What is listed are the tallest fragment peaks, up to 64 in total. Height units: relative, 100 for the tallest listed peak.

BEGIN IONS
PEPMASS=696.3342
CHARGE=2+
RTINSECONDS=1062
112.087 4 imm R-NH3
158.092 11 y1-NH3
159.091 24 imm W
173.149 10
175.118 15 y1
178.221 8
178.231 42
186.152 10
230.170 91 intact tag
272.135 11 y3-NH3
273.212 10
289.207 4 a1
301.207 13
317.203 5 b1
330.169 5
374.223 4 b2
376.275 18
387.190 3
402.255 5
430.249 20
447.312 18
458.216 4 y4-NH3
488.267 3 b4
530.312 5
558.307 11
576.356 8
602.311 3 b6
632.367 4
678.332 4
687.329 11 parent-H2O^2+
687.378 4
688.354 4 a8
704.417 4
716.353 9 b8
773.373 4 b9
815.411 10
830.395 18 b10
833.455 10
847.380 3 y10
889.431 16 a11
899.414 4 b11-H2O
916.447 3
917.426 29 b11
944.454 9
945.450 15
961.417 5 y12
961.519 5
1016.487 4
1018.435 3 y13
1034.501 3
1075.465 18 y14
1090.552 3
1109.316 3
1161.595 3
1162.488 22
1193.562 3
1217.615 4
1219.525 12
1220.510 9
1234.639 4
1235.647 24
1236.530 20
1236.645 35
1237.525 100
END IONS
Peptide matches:
#1 [TMT6plex]-SGGGGGGGGGSWGGR (0.99)
Modifications: a TMT 6/10/11-plex tag on the N-terminus; Elemental formula: C53[13C]4H87N20[15N]O20; Monoisotopic mass: 1390.6541 Da; Precursor error: -0.2 ppm; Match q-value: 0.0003; Organism: Rattus norvegicus; Precursor neutral mass: 1390.654 Da
Probably co-isolated: [TMT6plex]-AEQEQEAK[TMT6plex], 2+, precursor 695.88. Ions: y1 376.275, b2 430.249, y2 447.312, b3 558.307, y3 576.356, y4 704.417, b5 815.411, y5 833.455, b6 944.454, y6 961.519, y7 1090.552

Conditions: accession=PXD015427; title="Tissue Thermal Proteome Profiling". Sample organism: Rattus norvegicus. Heated tissue or blood lysates processed with modified SP3, trypsin digestion, TMT10 labelling; shotgun LC-MS/MS on Q Exactive and Orbitrap Fusion Lumos. The protein sample was treated with trypsin for digestion. Precursor fragmentation: HCD.